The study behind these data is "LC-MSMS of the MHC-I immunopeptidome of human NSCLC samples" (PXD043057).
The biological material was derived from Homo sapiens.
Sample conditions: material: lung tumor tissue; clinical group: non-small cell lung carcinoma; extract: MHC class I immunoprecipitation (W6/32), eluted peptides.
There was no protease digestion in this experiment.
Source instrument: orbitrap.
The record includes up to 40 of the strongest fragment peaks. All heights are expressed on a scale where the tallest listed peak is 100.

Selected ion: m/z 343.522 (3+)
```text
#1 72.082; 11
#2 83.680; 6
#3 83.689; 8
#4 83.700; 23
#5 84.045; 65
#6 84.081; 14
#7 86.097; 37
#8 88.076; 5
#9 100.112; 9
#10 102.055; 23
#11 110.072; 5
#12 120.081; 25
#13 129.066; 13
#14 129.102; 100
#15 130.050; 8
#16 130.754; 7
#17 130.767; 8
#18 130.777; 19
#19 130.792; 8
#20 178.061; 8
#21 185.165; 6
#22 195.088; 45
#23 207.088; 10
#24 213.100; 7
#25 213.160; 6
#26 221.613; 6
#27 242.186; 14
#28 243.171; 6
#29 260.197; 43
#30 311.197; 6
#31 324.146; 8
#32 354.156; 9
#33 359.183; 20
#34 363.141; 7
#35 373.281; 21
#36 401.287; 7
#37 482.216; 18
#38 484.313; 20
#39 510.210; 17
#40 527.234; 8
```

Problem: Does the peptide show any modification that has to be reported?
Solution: No, there is none to report.

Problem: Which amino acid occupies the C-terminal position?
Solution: Leucine or isoleucine, written L/I.

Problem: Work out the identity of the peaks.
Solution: {"y(2)": 260.197, "y(3)": 373.281, "b(2)": 195.088, "b(5)": 527.234, "y(2)-H2O": 242.186, "y(2)-NH3": 243.171, "y(4)-H2O": 484.313, "b(3)-H2O": 324.146, "b(5)-NH3": 510.210, "immonium E-H2O": 84.045, "immonium K-NH3": 84.081, "immonium L/I": 86.097, "immonium E": 102.055, "immonium H": 110.072, "immonium F": 120.081}

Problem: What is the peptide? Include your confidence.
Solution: {"GHFQGEIKL": 0.99}

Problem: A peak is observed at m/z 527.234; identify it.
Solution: m/z 527.234 is labelled b(5), which refers to the first 5 residues (GHFQG), charge 1+.

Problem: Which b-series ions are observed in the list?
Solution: b2 and b5.

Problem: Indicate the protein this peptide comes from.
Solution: Phosphatidylinositol 3,4,5-trisphosphate 5-phosphatase 1 (INPP5D, Q92835), residues 845 to 853.